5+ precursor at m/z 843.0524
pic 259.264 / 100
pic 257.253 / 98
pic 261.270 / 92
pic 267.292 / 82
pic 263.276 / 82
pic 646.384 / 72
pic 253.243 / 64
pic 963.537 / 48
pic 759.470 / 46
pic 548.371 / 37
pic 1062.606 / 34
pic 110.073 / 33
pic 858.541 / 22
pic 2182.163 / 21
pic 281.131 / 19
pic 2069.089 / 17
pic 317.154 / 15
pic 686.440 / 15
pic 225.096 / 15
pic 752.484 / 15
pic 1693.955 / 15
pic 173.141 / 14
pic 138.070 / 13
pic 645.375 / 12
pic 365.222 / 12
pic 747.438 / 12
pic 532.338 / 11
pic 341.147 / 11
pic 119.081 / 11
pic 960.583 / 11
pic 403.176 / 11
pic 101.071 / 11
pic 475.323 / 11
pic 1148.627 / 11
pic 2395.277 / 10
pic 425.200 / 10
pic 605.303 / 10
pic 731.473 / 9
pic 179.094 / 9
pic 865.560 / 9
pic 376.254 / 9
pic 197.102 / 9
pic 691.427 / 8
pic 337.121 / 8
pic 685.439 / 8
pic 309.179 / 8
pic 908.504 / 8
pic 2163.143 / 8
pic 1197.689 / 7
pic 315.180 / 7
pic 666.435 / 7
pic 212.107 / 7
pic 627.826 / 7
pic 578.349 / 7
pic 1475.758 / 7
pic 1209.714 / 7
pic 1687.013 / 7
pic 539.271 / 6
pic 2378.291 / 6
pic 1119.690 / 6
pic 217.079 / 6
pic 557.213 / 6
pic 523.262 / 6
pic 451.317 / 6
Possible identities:
  (+304.21)-AVGNIVTGTDEQTQVVLNC(+57.02)DVLSHFPNLLSHPK(+304.21) | 0.90
Modified residues: a TMTpro tag on the N-terminus, carbamidomethylation on C19 and a TMTpro tag on K33; Calculated mass: 4210.2342 Da; Precursor error: -2.0 ppm; Explained intensity: 25%
Annotated peaks: 101.071 immonium Q | 110.073 immonium H | 376.254 b1 | 451.317 y1 | 475.323 b2 | 532.338 b3 | 548.371 y2 | 646.384 b4 | 685.439 y3 | 731.473 a5 | 747.438 y10++ | 759.470 b5 | 858.541 b6 | 1209.714 y8 | 1693.955 y12 | 2182.163 y16

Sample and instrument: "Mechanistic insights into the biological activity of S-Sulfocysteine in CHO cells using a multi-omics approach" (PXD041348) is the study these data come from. The sample was taken from Cricetulus griseus. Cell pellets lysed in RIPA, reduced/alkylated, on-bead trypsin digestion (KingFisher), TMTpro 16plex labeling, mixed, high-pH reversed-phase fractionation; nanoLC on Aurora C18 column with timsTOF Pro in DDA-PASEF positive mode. Conditions of this sample: run type: fraction series; strain: CHO-K1 GS; material: cells; extract: tryptic peptides, high pH reversed-phase fraction; fraction: fraction 1. Protease: trypsin. Spectra from timsTOF Pro.